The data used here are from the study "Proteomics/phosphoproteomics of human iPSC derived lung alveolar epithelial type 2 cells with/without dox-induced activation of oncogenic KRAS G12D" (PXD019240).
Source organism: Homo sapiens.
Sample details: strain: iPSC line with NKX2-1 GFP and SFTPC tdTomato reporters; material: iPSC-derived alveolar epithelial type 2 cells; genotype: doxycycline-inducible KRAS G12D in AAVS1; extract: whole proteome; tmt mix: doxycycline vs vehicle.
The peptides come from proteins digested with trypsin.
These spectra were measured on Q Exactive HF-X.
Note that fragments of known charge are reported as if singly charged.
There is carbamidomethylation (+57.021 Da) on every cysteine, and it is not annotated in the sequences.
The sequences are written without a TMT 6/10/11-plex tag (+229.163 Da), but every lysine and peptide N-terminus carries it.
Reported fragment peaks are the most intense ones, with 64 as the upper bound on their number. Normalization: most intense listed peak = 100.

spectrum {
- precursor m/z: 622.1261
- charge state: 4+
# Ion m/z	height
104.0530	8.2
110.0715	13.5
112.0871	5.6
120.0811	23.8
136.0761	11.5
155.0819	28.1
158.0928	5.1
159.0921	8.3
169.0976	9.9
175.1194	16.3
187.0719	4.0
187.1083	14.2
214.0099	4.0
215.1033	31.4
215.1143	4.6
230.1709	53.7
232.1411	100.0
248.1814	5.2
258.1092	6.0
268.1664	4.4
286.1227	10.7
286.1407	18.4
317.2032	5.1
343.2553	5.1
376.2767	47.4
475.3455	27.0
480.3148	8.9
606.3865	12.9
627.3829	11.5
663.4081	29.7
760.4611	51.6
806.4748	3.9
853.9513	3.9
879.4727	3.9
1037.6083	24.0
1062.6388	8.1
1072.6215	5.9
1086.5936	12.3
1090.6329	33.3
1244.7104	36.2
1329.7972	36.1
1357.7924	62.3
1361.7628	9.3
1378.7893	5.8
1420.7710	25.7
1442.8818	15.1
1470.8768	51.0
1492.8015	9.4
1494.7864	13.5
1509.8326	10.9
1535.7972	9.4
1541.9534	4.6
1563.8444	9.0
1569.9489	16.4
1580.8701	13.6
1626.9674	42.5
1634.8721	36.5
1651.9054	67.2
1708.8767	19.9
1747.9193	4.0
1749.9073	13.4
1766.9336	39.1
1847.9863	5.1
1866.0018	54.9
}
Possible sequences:
  SWETKPGLLVGVPGMVK | very strong, 99%
Elemental formula: C107[13C]12H196N23[15N]3O28S
Calculated monoisotopic mass: 2484.4747 Da
Precursor error: +0.2 ppm
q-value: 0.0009
Source protein: Glutathione hydrolase 7 (GGT7, Q9UJ14)
Residues: 221-237
Protein's organism: Homo sapiens
Order not shown by the fragments: W2-K5, P6-G7
Peak identities:
104.0530	immonium M
159.0921	immonium W
230.1709	tag ion
268.1664	int. PGL
286.1227	int. PGM
317.2032	b1
376.2767	y1
475.3455	y2
606.3865	y3
663.4081	y4
760.4611	y5
1062.6388	a5
1072.6215	b5-H2O
1090.6329	b5
1244.7104	b7
1329.7972	a8
1357.7924	b8
1442.8818	a9
1470.8768	b9
1541.9534	a10
1569.9489	b10
1626.9674	b11